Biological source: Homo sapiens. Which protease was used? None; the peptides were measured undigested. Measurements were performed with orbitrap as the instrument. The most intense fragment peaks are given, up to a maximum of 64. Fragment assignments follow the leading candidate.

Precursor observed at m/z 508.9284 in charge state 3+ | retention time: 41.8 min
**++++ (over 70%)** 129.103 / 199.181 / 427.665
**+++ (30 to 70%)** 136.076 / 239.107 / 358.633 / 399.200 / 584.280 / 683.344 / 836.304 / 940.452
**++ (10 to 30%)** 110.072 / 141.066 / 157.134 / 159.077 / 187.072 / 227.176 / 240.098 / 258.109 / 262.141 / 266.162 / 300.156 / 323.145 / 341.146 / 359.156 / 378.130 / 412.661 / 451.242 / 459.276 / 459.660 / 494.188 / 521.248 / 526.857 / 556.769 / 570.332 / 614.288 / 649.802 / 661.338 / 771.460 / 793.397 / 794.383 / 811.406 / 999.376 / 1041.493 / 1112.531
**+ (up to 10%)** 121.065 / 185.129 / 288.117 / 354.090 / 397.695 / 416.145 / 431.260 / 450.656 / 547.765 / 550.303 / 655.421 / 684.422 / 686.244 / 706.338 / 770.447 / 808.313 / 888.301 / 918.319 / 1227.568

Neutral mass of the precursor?
The value is 1523.763 Da, the product of (m/z − 1.00728) and 3.

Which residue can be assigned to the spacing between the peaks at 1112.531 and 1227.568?
The separation is 115.037, consistent with aspartate (D) at residue mass 115.027.

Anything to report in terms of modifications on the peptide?
None to report.

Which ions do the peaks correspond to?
{"a2": 199.181, "y5": 584.280, "y3": 399.200, "y6": 683.344, "y8": 940.452, "b2": 227.176, "y12²⁺": 649.802, "y7-NH3": 794.383, "immonium H": 110.072, "y9": 1041.493, "y2": 262.141, "y9²⁺": 521.248, "internal TEQ": 359.156, "internal GQHK": 451.242, "internal TEQ-H2O": 341.146, "y10²⁺": 556.769, "internal ADA": 258.109, "y11²⁺": 614.288, "internal LAD": 300.156, "internal GQH": 323.145, "y10": 1112.531, "y7": 811.406, "y7-H2O": 793.397, "internal DAT": 288.117, "y13²⁺": 706.338, "y10-H2O²⁺": 547.765, "y7-NH3²⁺": 397.695, "y11": 1227.568}

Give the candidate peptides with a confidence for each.
ILADATEQVGQHKD
Match probability: 99%

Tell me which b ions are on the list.
b2.

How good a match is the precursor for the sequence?
Using the theoretical m/z of 508.9266, one obtains an error of +3.5 ppm.